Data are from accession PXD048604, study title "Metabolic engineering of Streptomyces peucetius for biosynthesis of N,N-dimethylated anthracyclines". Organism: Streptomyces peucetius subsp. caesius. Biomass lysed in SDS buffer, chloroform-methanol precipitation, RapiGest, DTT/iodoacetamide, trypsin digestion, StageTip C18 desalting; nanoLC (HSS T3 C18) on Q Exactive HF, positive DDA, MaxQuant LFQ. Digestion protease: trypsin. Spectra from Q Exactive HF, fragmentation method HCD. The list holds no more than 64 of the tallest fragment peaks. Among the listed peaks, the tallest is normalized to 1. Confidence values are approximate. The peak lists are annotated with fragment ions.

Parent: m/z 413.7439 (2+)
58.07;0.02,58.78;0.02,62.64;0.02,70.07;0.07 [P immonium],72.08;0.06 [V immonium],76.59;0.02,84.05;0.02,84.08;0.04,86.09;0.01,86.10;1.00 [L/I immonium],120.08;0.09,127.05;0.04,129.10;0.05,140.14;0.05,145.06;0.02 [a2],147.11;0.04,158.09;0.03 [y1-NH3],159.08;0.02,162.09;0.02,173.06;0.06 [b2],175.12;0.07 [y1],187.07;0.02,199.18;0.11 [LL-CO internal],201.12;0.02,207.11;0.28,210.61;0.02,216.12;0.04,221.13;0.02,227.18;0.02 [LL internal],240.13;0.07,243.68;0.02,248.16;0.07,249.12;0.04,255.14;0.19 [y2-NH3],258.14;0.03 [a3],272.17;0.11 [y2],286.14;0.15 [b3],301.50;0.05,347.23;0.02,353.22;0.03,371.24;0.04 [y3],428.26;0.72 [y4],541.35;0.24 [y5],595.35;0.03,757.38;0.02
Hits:
1. GDLLGVPR (0.99)
Modified residues: none; Molecular formula: C36H63N11O11; Precursor mass error: +2.9 ppm; Bonds covered: 6 of 7; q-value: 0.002; Neutral mass: 825.473 Da